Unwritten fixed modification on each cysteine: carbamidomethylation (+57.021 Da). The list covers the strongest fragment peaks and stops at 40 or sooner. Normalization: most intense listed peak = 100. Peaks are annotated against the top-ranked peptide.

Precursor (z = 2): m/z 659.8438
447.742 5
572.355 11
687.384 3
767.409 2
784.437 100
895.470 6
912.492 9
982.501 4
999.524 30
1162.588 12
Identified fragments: 572.36 = y5 | 687.38 = y6 +D | 784.44 = y7 +P | 912.49 = y8 +Q | 999.52 = y9 +S | 1162.59 = y10 +Y | 767.41 = y7-17 | 895.47 = y8-17 | 447.74 = y8-18^2 | 982.50 = y9-17
Proposed peptide: GVYSQPDNILGR (very high)
Precursor mass error: +4.0 ppm
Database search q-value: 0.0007

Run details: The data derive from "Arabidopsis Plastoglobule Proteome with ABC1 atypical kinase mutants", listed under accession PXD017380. Species of origin: Arabidopsis thaliana. Digestion was done with trypsin. For these measurements the instrument was Q Exactive.